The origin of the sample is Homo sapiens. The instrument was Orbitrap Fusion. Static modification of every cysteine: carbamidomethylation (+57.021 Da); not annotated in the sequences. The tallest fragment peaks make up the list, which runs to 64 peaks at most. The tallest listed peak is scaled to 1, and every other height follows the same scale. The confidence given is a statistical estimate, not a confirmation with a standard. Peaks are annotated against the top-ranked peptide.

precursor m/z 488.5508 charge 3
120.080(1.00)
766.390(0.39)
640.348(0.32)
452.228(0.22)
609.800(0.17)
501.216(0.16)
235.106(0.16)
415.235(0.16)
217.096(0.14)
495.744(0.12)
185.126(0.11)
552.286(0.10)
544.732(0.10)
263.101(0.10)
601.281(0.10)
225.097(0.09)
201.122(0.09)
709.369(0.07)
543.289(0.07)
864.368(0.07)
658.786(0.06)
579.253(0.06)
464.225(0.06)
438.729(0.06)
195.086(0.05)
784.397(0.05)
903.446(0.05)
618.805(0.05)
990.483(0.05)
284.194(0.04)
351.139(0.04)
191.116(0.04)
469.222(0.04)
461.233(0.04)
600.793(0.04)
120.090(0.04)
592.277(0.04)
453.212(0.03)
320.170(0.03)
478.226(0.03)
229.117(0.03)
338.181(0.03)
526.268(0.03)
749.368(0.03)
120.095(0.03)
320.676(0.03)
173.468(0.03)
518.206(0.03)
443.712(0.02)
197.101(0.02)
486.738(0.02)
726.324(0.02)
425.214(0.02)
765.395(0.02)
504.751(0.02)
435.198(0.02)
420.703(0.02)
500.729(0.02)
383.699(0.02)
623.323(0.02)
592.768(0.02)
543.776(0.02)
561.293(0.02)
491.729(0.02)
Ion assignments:
mz,ion
185.126,y1
284.194,y2
415.235,y3
543.289,y4
640.348,y5
320.676,y5^2
864.368,y7
501.216,y8^2
544.732,y9^2
601.281,y10^2
658.786,y11^2
263.101,b2
526.268,y4-17
623.323,y5-17
709.369,y6-98
766.390,y7-98
383.699,y7-98^2
903.446,y8-98
452.228,y8-98^2
990.483,y9-98
495.744,y9-98^2
552.286,y10-98^2
592.277,y10-18^2
592.768,y10-17^2
609.800,y11-98^2
726.324,b7-98
235.106,a2
195.086,internal HG
197.101,internal SH-28
201.122,internal LS
225.097,internal SH
229.117,internal DL
320.170,internal LSH-18
338.181,internal LSH
453.212,internal DLSH
120.080,imm F
First choice: FDLSHGS[+79.9663]PQMVR[+10.0083]
Probability correct: 99%
Mods: phosphorylation on S7 and a heavy SILAC label on R12 | Molecular formula: C53[13C]6H93N14[15N]4O21PS | Calculated monoisotopic mass: 1462.6304 Da | Precursor mass error: +0.1 ppm | Cleavages seen: 10 of 11 | From protein: Kinase suppressor of Ras 1 (KSR1, Q8IVT5) | Species: Homo sapiens | Precursor neutral mass: 1462.631 Da